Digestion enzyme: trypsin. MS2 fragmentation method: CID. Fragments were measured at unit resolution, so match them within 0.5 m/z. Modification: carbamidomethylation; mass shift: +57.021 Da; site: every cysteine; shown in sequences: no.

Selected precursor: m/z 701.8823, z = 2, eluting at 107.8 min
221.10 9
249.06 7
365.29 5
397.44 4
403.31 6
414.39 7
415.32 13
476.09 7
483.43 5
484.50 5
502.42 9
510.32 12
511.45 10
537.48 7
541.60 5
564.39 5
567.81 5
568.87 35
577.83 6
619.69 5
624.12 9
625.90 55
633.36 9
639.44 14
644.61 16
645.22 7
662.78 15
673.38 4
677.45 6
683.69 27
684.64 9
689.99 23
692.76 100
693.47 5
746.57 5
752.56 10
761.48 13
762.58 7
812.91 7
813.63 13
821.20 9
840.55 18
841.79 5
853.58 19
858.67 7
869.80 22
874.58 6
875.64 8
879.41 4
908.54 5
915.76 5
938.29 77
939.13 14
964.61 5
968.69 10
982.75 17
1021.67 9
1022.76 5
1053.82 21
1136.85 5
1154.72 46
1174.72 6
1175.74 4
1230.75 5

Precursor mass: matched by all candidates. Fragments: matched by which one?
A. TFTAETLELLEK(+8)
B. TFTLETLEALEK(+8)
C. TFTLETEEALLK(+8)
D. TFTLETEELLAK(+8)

Candidate A: TFTAETLELLEK(+8).

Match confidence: confident, 99%
Peak identities: a2 221.10 | b2 249.06 | y3 397.44 | b4-H2O 403.31 | y4 510.32 | y10-H2O(2+) 568.87 | y10(2+) 577.83 | b6-H2O 633.36 | y5 639.44 | p-H2O(2+) 692.76 | b7-H2O 746.57 | y6 752.56 | y7 853.58 | b8-H2O 875.64 | y8-H2O 964.61 | y8 982.75 | y9 1053.82 | y10-H2O 1136.85 | y10 1154.72 | b11-H2O 1230.75